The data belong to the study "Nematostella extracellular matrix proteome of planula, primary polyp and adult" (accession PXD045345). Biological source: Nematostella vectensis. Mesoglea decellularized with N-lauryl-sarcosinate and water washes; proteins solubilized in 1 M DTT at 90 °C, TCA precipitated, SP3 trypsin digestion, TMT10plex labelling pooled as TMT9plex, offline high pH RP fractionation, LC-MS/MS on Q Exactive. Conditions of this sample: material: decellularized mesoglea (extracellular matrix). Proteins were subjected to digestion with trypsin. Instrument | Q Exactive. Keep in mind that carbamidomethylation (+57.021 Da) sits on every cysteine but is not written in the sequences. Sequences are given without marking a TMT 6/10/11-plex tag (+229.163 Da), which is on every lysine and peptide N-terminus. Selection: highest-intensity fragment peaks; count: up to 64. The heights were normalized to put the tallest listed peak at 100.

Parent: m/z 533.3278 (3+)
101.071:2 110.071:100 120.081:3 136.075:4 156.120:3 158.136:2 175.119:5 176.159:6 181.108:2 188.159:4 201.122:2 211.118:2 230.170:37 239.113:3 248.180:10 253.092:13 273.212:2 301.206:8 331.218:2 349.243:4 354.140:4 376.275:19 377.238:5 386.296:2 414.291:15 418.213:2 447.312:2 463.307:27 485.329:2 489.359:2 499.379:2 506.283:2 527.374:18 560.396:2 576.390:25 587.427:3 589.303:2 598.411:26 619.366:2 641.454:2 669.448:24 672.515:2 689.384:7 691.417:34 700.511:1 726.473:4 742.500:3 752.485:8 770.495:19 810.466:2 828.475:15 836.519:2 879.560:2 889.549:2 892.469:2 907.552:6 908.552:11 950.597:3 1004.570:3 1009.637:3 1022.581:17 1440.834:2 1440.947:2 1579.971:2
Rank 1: ALIAATHDLSK (confidence 99%)
PTMs: only the fixed ones | Elemental formula: C66[13C]8H126N16[15N]2O20 | Mass error: +0.7 ppm | Cleavages seen: 10 of 10 | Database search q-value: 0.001
Peak assignments:
101.071 2 ?
110.071 100 immonium H
120.081 3 ?
136.075 4 ?
156.120 3 ?
158.136 2 ?
175.119 5 ?
176.159 6 ?
181.108 2 ?
188.159 4 ?
201.122 2 internal-LS
211.118 2 internal-TH-CO
230.170 37 tag ion
239.113 3 internal-TH
248.180 10 ?
253.092 13 internal-HD
273.212 2 a(1)
301.206 8 b(1)
331.218 2 ?
349.243 4 ?
354.140 4 internal-THD
376.275 19 y(1)
377.238 5 ?
386.296 2 a(2)
414.291 15 b(2)
418.213 2 ?
447.312 2 ?
463.307 27 y(2)
485.329 2 ?
489.359 2 ?
499.379 2 a(3)
506.283 2 ?
527.374 18 b(3)
560.396 2 ?
576.390 25 y(3)
587.427 3 ?
589.303 2 ?
598.411 26 b(4)
619.366 2 ?
641.454 2 a(5)
669.448 24 b(5)
672.515 2 ?
689.384 7 ?
691.417 34 y(4)
700.511 1 ?
726.473 4 ?
742.500 3 a(6)
752.485 8 b(6)-H2O
770.495 19 b(6)
810.466 2 y(5)-H2O
828.475 15 y(5)
836.519 2 ?
879.560 2 a(7)
889.549 2 b(7)-H2O
892.469 2 ?
907.552 6 b(7)
908.552 11 ?
950.597 3 ?
1004.570 3 b(8)-H2O
1009.637 3 ?
1022.581 17 b(8)
1440.834 2 ?
1440.947 2 ?
1579.971 2 ?